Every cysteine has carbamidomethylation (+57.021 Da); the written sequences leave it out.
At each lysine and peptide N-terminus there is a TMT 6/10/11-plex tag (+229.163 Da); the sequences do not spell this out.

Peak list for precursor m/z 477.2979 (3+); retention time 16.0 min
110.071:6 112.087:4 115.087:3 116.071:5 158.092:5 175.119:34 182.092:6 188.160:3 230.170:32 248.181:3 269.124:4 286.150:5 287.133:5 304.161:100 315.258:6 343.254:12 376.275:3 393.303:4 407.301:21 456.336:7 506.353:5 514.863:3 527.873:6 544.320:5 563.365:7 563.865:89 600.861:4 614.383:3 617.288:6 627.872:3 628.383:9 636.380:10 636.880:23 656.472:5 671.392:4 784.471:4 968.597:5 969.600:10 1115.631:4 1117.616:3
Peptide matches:
- ILKPTDER (prob. 99%)
Theoretical neutral mass: 1428.8706 Da | Precursor mass error: +0.9 ppm | Explained intensity: 73% | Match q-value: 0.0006 | Protein: Large ribosomal subunit protein uL15m (MRPL15, Q5ZKT8) | Protein positions: 283-290
Peak annotations:
* 112.09 = imm(R-NH3)
* 158.09 = y1-NH3
* 175.12 = y1
* 230.17 = cleaved tag
* 286.15 = y2-H2O
* 287.13 = y2-NH3
* 304.16 = y2
* 315.26 = a1
* 343.25 = b1
* 407.30 = b3++
* 456.34 = b2
* 506.35 = b5++
* 544.32 = y7++
* 563.87 = b6++
* 617.29 = y5
* 628.38 = b7++
* 671.39 = int. KPTD

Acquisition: The origin of the sample is Gallus gallus. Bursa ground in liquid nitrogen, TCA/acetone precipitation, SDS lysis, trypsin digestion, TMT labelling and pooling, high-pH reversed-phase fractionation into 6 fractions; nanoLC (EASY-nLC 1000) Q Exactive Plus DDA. Recorded for this sample: strain: specific-pathogen-free chicken; material: bursa of Fabricius; fraction: 5. Protease used: trypsin. The instrument was Q Exactive Plus, and the fragmentation method was HCD.